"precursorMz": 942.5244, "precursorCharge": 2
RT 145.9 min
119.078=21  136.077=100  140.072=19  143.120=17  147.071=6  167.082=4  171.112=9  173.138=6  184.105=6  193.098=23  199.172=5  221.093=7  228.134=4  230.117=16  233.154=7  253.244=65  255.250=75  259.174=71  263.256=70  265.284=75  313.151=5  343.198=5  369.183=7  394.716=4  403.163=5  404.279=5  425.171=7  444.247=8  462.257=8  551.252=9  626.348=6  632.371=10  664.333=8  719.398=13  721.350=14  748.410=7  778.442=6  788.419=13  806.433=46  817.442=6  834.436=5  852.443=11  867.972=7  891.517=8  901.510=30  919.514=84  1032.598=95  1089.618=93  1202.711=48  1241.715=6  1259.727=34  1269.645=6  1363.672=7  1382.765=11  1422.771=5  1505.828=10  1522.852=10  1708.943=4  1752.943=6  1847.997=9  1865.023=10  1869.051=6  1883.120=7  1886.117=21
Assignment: [+304.2071]-VNNSSLIGLGYTQTL [firm, 99%]
Modifications: a TMTpro tag on the N-terminus
Calculated monoisotopic mass: 1883.0325 Da
Matched intensity: 52%
Bond coverage: 11 of 14
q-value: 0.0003
Neutral mass: 1883.034 Da
What each peak is:
  136.077 imm(Y)
  171.112 internal IG
  193.098 internal GY-CO
  221.093 internal GY
  228.134 internal GLG
  343.198 y3-H2O
  404.279 b1
  444.247 y4-H2O
  462.257 y4
  632.371 b3
  664.333 y6-H2O
  719.398 b4
  788.419 b5-H2O
  806.433 b5
  834.436 y8-H2O
  852.443 y8
  891.517 a6
  901.510 b6-H2O
  919.514 b6
  1032.598 b7
  1089.618 b8
  1202.711 b9
  1241.715 b10-H2O
  1259.727 b10
  1422.771 b11
  1505.828 b12-H2O
  1752.943 b14

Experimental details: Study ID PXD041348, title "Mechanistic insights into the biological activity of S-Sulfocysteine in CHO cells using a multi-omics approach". The sample under study is from Cricetulus griseus. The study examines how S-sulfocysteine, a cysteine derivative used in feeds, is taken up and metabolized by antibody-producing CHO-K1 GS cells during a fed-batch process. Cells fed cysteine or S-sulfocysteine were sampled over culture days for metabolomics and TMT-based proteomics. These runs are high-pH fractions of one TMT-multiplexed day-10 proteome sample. Recorded for this sample: run type: fraction series; strain: CHO-K1 GS; material: cells; extract: tryptic peptides, high pH reversed-phase fraction; fraction: fraction 3. Protease used: trypsin. Acquired on timsTOF Pro.